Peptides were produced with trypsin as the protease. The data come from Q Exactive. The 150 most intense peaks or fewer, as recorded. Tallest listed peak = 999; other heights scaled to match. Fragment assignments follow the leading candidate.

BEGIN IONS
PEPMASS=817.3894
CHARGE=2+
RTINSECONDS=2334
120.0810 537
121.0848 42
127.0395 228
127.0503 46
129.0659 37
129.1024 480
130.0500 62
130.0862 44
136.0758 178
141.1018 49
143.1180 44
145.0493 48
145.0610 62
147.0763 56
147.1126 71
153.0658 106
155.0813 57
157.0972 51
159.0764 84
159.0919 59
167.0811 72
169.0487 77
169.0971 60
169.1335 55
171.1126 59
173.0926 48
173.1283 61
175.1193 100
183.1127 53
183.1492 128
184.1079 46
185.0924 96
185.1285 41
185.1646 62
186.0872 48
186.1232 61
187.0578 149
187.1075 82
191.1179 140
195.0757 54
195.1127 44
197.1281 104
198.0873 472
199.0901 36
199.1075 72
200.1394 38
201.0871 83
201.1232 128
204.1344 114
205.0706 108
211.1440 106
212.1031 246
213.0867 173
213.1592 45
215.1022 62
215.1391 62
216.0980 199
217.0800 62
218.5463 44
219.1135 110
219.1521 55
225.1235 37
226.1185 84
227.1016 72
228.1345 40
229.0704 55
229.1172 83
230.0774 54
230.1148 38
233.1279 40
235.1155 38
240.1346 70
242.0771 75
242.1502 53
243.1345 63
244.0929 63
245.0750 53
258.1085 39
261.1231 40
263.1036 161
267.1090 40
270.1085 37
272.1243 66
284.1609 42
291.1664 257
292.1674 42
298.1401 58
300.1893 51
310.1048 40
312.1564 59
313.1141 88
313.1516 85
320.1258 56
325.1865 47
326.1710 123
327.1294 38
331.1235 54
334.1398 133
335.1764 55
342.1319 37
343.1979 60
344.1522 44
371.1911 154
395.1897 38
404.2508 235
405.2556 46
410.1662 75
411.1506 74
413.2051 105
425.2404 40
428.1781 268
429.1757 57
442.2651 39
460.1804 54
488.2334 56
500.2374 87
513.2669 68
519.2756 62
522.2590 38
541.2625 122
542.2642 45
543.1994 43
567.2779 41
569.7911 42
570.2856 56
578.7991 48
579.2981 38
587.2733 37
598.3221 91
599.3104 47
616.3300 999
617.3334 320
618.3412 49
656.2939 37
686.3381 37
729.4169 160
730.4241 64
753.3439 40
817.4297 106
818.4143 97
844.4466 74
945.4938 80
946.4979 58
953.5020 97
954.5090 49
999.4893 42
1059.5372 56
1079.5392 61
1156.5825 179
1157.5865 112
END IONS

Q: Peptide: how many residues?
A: Peptide length = 16 residues.

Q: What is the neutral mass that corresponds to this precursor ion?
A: With 1.00728 as the proton mass, (m/z − 1.00728) × 2 = 1632.764 Da.

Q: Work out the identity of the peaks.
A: y1 147.1126, y2 204.1344, y3 291.1664, y4 404.2508, y5 519.2756, y6 616.3300, y7 729.4169, y8 844.4466, y9 945.4938, y10 1059.5372, y11 1156.5825, y11^2+ 578.7991, b2 145.0610, b3 216.0980, y1-H2O 129.1024, y1-NH3 130.0862, y2-H2O 186.1232, y2-NH3 187.1075, y6-H2O 598.3221, y6-NH3 599.3104, y11-H2O^2+ 569.7911, y11-NH3^2+ 570.2856, b2-H2O 127.0503, b3-H2O 198.0873, b5-H2O 460.1804, int NTD-H2O 313.1141, int PNT 313.1516, int DIP 326.1710, int DPN 327.1294, int NTD 331.1235, int AFD 334.1398, int PDLS 413.2051, int DPNT 428.1781, int PNTDI 541.2625, Imm-F 120.0810, Imm-F M+1 121.0848, b3-H2O M+1 199.0901, y3 M+1 292.1674, y4 M+1 405.2556, int PNTDI M+1 542.2642, y11^2+ M+1 579.2981, y6 M+1 617.3334, y6 M+2 618.3412, y7 M+1 730.4241, y9 M+1 946.4979, y11 M+1 1157.5865

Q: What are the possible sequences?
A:
* GSAFDPNTDIPDLSGK (prob. 99%)

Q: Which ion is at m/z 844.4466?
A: The peak at m/z 844.4466 is assigned to y8, which represents the last 8 residues (DIPDLSGK), charge 1+.